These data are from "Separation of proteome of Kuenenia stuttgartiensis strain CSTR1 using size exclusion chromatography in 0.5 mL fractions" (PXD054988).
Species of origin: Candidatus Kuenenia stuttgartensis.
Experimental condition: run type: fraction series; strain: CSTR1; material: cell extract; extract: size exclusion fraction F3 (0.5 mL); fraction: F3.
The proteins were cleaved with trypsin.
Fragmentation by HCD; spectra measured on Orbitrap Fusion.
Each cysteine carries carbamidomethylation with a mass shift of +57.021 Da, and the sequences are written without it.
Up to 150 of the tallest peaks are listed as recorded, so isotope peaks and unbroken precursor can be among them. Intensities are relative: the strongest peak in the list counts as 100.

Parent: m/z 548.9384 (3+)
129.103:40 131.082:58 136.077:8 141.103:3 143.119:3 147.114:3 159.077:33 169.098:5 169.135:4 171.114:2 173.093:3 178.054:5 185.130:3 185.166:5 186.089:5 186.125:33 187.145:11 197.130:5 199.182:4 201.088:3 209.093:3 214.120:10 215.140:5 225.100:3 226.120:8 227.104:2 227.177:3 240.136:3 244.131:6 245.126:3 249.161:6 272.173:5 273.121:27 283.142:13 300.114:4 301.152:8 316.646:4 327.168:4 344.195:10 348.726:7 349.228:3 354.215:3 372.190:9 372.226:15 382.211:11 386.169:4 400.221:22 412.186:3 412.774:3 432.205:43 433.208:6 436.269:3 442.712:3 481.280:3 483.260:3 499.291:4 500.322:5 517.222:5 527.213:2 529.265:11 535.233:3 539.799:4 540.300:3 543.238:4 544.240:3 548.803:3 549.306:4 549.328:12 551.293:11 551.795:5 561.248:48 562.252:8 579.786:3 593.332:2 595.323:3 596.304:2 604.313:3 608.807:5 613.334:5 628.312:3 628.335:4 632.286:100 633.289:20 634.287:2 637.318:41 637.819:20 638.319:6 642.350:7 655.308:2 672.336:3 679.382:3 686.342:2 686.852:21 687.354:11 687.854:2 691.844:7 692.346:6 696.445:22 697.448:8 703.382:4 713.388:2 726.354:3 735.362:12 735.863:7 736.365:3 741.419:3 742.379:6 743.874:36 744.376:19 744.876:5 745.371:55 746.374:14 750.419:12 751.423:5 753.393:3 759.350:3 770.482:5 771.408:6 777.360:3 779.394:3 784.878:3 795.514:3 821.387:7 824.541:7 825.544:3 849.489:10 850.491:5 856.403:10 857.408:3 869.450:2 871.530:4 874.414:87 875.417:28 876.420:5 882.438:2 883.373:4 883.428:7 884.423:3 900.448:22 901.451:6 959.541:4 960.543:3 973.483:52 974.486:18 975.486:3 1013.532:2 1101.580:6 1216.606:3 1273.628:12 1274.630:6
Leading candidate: SANVGDKVEIAECRP, probability 0.99
Elemental formula: C67H113N21O25S
Calculated mass: 1643.7937 Da
Intensity explained: 71%
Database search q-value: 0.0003
Protein: Small ribosomal subunit protein uS17 (rpsQ, Q1Q148)
Position in protein: 58-72
Protein's organism: Kuenenia stuttgartiensis
Stretches of unproven order: R14-P15
Interpreted peaks: 131.082: a2 | 159.077: b2 | 173.093: int(AE-28) | 185.130: int(IA) | 186.089: int(AN) | 186.125: int(NV-28) | 201.088: int(AE) | 214.120: int(NV) | 244.131: int(DK) | 245.126: a3 | 272.173: y2 | 273.121: b3 | 301.152: int(GDK) | 316.646: y5^2 | 344.195: a4 | 372.190: b4 | 386.169: int(NVGD) | 400.221: int(VGDK) | 412.186: b5-17 | 432.205: y3 | 433.208: y3 iso1 | 517.222: int(AECR) | 527.213: b6-17 | 543.238: y4-18 | 544.240: y4-18 iso1 | 551.293: y9^2 | 551.795: y9^2 iso1 | 561.248: y4 | 562.252: y4 iso1 | 608.807: y10^2 | 628.312: y11-18^2 | 632.286: y5 | 633.289: y5 iso1 | 634.287: y5 iso2 | 637.318: y11^2 | 637.819: y11^2 iso1 | 638.319: y11^2 iso2 | 655.308: b7-17 | 672.336: b7 | 686.852: y12^2 | 687.354: y12^2 iso1 | 687.854: y12^2 iso2 | 735.362: y13-17^2 | 735.863: y13-17^2 iso1 | 736.365: y13-17^2 iso2 | 743.874: y13^2 | 744.376: y13^2 iso1 | 744.876: y13^2 iso2 | 745.371: y6 | 746.374: y6 iso1 | 753.393: b8-18 | 771.408: b8 | 779.394: y14^2 | 856.403: y7-18 | 857.408: y7-18 iso1 | 874.414: y7 | 875.417: y7 iso1 | 876.420: y7 iso2 | 882.438: b9-18 | 883.428: b9-17 | 884.423: b9-17 iso1 | 900.448: b9 | 901.451: b9 iso1 | 973.483: y8 | 974.486: y8 iso1 | 975.486: y8 iso2 | 1013.532: b10 | 1101.580: y9 | 1216.606: y10 | 1273.628: y11 | 1274.630: y11 iso1